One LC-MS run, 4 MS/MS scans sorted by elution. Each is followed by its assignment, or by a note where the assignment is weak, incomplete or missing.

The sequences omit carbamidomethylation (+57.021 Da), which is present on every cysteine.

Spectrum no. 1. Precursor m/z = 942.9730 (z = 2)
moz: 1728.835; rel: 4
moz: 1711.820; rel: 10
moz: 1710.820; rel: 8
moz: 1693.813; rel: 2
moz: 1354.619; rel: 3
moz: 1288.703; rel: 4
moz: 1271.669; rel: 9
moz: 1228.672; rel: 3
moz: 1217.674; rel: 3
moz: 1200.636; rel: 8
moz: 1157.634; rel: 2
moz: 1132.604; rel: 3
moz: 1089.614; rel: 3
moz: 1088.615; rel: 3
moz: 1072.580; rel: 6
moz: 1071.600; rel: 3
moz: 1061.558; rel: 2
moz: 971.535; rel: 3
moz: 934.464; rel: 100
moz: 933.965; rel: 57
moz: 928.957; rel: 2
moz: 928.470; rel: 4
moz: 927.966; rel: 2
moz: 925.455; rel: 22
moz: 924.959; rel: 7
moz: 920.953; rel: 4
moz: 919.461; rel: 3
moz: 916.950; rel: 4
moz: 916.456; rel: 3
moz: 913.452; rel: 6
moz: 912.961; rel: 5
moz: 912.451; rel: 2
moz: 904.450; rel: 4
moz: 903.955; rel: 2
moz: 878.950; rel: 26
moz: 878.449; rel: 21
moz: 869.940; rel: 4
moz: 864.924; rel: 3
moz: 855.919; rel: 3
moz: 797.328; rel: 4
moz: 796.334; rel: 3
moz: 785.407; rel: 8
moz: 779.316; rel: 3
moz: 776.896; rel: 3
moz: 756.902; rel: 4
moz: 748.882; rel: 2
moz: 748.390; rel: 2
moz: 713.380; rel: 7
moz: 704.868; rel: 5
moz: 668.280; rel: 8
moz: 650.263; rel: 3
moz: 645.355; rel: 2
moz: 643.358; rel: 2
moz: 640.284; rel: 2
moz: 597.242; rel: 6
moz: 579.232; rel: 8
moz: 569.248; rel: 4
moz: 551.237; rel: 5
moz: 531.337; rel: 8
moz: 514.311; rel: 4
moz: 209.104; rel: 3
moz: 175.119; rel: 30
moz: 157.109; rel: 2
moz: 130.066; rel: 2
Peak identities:
175.119	y(1)
531.337	y(4)
1089.614	y(9)
1217.674	y(10)
1288.703	y(11)
713.380	y(12) 2+
756.902	y(13) 2+
785.407	y(14) 2+
878.449	y(15) 2+
597.242	b(5)
668.280	b(6)
796.334	b(7)
1354.619	b(12)
1710.820	b(15)
855.919	b(15) 2+
157.109	y(1)-H2O
514.311	y(4)-NH3
643.358	y(5)-NH3
971.535	y(8)-NH3
1071.600	y(9)-H2O
1072.580	y(9)-NH3
1200.636	y(10)-NH3
1271.669	y(11)-NH3
704.868	y(12)-NH3 2+
748.390	y(13)-NH3 2+
776.896	y(14)-NH3 2+
869.940	y(15)-NH3 2+
579.232	b(5)-H2O
650.263	b(6)-H2O
779.316	b(7)-NH3
1693.813	b(15)-NH3
569.248	a(5)
640.284	a(6)
933.965	prec-H2O 2+
934.464	prec-NH3 2+
209.104	internal-HA
878.950	y(15) 2+ 13C
1711.820	b(15) 13C
Best hit: EWGSHAQTSQIQ(deam)SIRR [90%]; else EWGSHAQTSQ(deam)IQSIRR [5%]
Positional isomers that this scan does not fully resolve.

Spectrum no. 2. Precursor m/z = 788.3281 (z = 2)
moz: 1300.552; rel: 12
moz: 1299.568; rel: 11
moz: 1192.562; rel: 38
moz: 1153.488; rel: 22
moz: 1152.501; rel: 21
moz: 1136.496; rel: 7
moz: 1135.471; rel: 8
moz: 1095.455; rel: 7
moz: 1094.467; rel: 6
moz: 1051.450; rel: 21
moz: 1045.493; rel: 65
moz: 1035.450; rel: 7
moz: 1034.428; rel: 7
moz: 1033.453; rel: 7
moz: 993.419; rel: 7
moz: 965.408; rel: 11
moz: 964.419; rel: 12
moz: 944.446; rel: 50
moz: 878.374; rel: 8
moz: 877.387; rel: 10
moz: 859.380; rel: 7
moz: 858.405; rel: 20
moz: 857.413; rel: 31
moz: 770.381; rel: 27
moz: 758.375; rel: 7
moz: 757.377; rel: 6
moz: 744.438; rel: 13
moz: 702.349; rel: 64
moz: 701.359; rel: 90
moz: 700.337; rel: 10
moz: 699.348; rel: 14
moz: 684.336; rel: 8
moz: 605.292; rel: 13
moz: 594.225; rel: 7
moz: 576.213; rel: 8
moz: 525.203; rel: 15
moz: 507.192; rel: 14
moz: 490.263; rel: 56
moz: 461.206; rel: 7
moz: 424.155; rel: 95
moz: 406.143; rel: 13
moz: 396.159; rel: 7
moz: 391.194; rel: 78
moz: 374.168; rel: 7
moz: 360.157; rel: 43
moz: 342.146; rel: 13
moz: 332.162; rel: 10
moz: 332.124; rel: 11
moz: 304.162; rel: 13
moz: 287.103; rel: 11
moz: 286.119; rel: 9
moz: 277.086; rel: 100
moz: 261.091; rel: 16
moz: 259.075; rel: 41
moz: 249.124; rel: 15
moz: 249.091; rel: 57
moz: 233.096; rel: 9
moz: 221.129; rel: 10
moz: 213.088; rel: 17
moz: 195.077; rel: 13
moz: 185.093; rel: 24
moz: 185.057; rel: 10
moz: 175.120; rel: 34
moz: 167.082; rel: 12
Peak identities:
175.120	y(1)
304.162	y(2)
391.194	y(3)
490.263	y(4)
877.387	y(7)
964.419	y(8)
1051.450	y(9)
1152.501	y(10)
1299.568	y(11)
277.086	b(2)
424.155	b(3)
525.203	b(4)
374.168	y(3)-NH3
699.348	y(6)-H2O
859.380	y(7)-H2O
1034.428	y(9)-NH3
1135.471	y(10)-NH3
213.088	b(2)-CH4SO
259.075	b(2)-H2O
360.157	b(3)-CH4SO
406.143	b(3)-H2O
461.206	b(4)-CH4SO
507.192	b(4)-H2O
594.225	b(5)-H2O
249.091	a(2)
396.159	a(3)
221.129	internal-FT-CO
249.124	internal-FT
Best hit: M(ox)EFTSSCP(ox)NVSER [55%]; else something unlisted [45%]

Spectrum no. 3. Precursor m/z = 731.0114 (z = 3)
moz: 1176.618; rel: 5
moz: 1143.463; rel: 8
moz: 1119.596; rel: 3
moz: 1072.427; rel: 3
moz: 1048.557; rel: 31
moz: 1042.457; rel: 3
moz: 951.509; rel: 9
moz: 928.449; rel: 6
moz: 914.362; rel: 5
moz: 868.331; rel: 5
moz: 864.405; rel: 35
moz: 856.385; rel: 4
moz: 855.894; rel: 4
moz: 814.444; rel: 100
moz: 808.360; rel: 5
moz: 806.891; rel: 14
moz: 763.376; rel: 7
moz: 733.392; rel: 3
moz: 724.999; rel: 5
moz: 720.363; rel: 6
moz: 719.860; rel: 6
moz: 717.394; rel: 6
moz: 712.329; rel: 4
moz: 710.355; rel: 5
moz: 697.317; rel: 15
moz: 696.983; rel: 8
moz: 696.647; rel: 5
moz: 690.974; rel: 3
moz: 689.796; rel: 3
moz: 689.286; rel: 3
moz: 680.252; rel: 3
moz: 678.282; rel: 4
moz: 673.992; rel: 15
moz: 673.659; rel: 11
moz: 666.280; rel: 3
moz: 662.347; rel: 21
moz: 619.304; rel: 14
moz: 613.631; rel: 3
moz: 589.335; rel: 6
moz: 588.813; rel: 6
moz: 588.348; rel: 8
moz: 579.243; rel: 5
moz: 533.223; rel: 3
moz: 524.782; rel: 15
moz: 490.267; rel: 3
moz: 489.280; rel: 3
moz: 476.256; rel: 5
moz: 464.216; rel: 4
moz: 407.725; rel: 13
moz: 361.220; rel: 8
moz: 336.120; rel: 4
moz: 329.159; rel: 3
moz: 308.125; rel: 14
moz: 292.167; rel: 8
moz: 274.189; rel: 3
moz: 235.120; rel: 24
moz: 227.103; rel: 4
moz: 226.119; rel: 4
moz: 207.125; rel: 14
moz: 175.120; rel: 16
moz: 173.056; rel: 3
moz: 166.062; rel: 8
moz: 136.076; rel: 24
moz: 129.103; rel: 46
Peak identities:
175.120	y(1)
274.189	y(2)
361.220	y(3)
489.280	y(4)
588.348	y(5)
717.394	y(6)
814.444	y(7)
407.725	y(7) 2+
951.509	y(8)
476.256	y(8) 2+
1048.557	y(9)
524.782	y(9) 2+
1119.596	y(10)
1176.618	y(11)
588.813	y(11) 2+
662.347	y(12) 2+
719.860	y(13) 2+
763.376	y(14) 2+
806.891	y(15) 2+
864.405	y(16) 2+
928.449	y(17) 2+
619.304	y(17) 3+
673.659	y(18) 3+
173.056	b(2)
336.120	b(3)
464.216	b(4)
579.243	b(5)
666.280	b(6)
868.331	b(8)
1072.427	b(10)
1143.463	b(11)
689.286	b(13) 2+
855.894	y(16)-NH3 2+
308.125	a(3)
724.999	prec-H2O 3+
207.125	internal-PH-CO
226.119	internal-GAP
227.103	internal-PQ(deam)
235.120	internal-PH
292.167	internal-YK
136.076	imm. Y
673.992	y(18) 3+ 13C
720.363	y(13) 2+ 13C
Best hit: GDYKDSSDFGAPHPQ(deam)VQSVR [65%]; else GDYKDSSDFGAPHPQVQ(deam)SVR [30%]
Positional isomers that this scan does not fully resolve.

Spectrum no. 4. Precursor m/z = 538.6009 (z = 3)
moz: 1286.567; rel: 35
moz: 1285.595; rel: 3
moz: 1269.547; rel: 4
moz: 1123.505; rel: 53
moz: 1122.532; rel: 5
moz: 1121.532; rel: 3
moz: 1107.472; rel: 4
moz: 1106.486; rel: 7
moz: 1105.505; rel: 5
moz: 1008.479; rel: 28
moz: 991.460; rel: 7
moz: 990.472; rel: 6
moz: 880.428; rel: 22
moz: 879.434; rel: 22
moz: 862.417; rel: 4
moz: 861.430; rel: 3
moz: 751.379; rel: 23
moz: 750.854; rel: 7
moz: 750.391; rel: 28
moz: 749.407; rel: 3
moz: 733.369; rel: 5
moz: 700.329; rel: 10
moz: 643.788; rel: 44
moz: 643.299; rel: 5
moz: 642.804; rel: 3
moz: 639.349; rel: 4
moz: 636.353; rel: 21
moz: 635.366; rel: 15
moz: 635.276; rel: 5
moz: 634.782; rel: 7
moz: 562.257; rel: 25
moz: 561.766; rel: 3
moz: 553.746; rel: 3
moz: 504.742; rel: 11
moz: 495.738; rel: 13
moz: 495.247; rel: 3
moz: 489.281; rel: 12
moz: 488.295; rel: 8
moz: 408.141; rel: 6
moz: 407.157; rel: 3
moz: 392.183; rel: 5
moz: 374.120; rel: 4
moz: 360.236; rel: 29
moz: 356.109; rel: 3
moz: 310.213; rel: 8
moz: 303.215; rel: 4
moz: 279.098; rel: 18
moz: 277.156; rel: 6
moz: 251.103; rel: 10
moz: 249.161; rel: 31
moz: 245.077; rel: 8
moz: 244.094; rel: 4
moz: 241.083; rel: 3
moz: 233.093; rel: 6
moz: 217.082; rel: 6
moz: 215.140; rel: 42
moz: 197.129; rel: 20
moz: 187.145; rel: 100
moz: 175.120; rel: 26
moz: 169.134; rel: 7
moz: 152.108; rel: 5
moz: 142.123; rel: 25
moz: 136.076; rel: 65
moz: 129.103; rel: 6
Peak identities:
175.120	y(1)
303.215	y(2)
360.236	y(3)
489.281	y(4)
636.353	y(5)
750.391	y(6)
879.434	y(7)
1008.479	y(8)
504.742	y(8) 2+
1123.505	y(9)
562.257	y(9) 2+
1286.567	y(10)
643.788	y(10) 2+
700.329	y(11) 2+
750.854	y(12) 2+
215.140	b(2)
733.369	y(6)-NH3
861.430	y(7)-H2O
990.472	y(8)-H2O
991.460	y(8)-NH3
495.738	y(8)-H2O 2+
1106.486	y(9)-NH3
553.746	y(9)-NH3 2+
1269.547	y(10)-NH3
634.782	y(10)-H2O 2+
635.276	y(10)-NH3 2+
197.129	b(2)-H2O
310.213	b(3)-H2O
187.145	a(2)
217.082	internal-DQ(deam)-CO
244.094	internal-EN
245.077	internal-DQ(deam)
249.161	internal-IY-CO
251.103	internal-YD-CO
277.156	internal-IY
279.098	internal-YD
356.109	internal-DQ(deam)E-H2O
374.120	internal-DQ(deam)E
392.183	internal-IYD
408.141	internal-YDQ(deam)
136.076	imm. Y
Best hit: ITIYDQ(deam)ENFQ(deam)GKR [60%]; else ITIYDQ(deam)EN(deam)FQGKR [35%]
Positional isomers that this scan does not fully resolve.

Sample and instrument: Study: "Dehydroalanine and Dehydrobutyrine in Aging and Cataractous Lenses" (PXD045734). The sample comes from Homo sapiens. The sample was digested using trypsin. Tandem mass spectra were obtained on Q Exactive by means of HCD fragmentation.